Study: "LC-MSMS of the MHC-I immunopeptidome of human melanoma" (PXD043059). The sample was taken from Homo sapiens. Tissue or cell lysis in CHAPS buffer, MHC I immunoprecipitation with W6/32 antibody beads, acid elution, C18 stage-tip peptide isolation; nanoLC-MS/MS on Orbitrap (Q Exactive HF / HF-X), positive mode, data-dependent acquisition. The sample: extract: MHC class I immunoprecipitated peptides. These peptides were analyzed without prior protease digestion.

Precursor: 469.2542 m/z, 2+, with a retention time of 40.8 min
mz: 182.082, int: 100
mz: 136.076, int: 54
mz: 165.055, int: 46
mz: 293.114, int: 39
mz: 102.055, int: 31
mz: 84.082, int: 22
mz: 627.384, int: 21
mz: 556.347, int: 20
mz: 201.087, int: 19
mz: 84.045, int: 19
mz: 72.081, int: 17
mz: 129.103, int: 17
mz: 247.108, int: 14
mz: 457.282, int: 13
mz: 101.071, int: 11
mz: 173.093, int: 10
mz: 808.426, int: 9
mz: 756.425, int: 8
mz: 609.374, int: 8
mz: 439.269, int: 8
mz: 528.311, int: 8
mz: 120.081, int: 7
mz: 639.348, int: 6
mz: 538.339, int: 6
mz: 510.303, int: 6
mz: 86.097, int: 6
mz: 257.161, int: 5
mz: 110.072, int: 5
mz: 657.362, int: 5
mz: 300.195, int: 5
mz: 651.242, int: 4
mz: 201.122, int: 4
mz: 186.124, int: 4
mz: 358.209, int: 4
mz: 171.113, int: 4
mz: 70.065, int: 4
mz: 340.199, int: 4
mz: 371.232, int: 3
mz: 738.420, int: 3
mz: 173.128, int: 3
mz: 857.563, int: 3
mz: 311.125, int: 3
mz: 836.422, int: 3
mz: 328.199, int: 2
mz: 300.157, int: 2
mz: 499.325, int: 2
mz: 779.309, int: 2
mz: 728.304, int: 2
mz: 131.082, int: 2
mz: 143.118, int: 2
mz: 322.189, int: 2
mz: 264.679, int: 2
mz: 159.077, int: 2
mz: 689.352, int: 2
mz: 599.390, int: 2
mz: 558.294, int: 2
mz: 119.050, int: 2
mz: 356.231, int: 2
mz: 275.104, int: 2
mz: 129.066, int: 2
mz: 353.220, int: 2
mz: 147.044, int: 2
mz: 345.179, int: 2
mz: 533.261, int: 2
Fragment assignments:
  182.082 y1+
  311.125 y2+
  129.066 b2+
  257.161 b3+
  358.209 b4+
  457.282 b5+
  556.347 b6+
  627.384 b7+
  756.425 b8+
  293.114 y2-H2O+
  340.199 b4-H2O+
  439.269 b5-H2O+
  538.339 b6-H2O+
  609.374 b7-H2O+
  738.420 b8-H2O+
  101.071 a2+
  599.390 a7+
  143.118 internal-VA-CO
  171.113 internal-VA
  173.093 internal-AE-CO
  173.128 internal-TV-CO
  186.124 internal-GK
  201.087 internal-AE
  201.122 internal-TV
  300.157 internal-VAE
  300.195 internal-TVV
  371.232 internal-TVVA
  72.081 V immonium
  84.045 E-H2O immonium
  84.082 K-NH3 immonium
  102.055 E immonium
  136.076 Y immonium
Peptide: AGKTVVAEY
Confidence: secure, 99%
Modifications: none
Molecular formula: C42H68N10O14
Theoretical neutral mass: 936.4916 Da
Mass error: +2.3 ppm
Bonds covered: 7 of 8
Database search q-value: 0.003
Protein's organism: Homo sapiens
Precursor neutral mass: 936.494 Da
Residues the ladder does not order: A1-G2